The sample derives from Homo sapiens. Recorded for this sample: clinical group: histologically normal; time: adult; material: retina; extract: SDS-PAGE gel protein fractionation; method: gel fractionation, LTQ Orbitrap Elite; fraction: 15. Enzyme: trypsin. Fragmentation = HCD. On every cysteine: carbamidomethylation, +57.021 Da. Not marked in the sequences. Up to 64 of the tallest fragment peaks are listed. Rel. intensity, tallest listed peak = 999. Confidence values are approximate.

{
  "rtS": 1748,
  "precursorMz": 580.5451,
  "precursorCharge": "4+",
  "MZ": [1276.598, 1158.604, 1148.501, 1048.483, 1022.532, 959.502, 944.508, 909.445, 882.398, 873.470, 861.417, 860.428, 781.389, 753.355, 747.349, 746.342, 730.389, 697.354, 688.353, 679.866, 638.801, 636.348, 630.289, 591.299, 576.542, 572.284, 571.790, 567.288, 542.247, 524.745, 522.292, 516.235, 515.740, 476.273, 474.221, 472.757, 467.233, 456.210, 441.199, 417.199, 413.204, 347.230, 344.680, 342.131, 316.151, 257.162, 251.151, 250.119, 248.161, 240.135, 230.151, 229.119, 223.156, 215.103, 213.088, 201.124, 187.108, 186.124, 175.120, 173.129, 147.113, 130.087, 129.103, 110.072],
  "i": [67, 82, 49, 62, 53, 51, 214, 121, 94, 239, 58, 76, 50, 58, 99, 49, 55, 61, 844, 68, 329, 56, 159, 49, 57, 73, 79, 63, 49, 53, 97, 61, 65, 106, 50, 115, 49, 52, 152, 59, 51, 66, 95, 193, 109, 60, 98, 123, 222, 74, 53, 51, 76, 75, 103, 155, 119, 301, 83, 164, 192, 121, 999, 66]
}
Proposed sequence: KESKEEETSIDVAGKPN[Deamidated]EVTK - 98%
PTMs: deamidation on N17; Precursor mass error: +1.0 ppm; Bond coverage: 13 of 20; Protein: Monocarboxylate transporter 1 (SLC16A1, P53985); Location: 459-479; Order not fixed by the main ion series: K1-E7, G14-K15
Identified fragments: 129.103 (y_1-H2O), 130.087 (y_1-NH3), 147.113 (y_1), 173.129 (internal SI-CO), 186.124 (internal GK), 187.108 (internal DV-CO), 201.124 (internal SI), 213.088 (internal PN[Deamidated]), 215.103 (internal DV), 229.119 (internal ID), 230.151 (a_2), 240.135 (b_2-H2O), 248.161 (y_2), 257.162 (internal AGK), 316.151 (internal SID), 342.131 (internal PN[Deamidated]E), 344.680 (y_6^2+), 347.230 (y_3), 417.199 (internal TSID), 441.199 (internal PN[Deamidated]EV), 472.757 (y_9^2+), 474.221 (internal ESKE), 476.273 (y_4), 515.740 (b_9-H2O^2+), 516.235 (b_9-NH3^2+), 522.292 (y_10^2+), 524.745 (b_9^2+), 542.247 (internal PN[Deamidated]EVT), 572.284 (b_10-H2O^2+), 591.299 (y_5), 630.289 (b_11-NH3^2+), 636.348 (y_12^2+), 638.801 (b_11^2+), 679.866 (y_13^2+), 688.353 (y_6), 730.389 (y_14^2+), 873.470 (y_8), 944.508 (y_9), 1048.483 (b_9), 1158.604 (y_11), 1276.598 (b_11)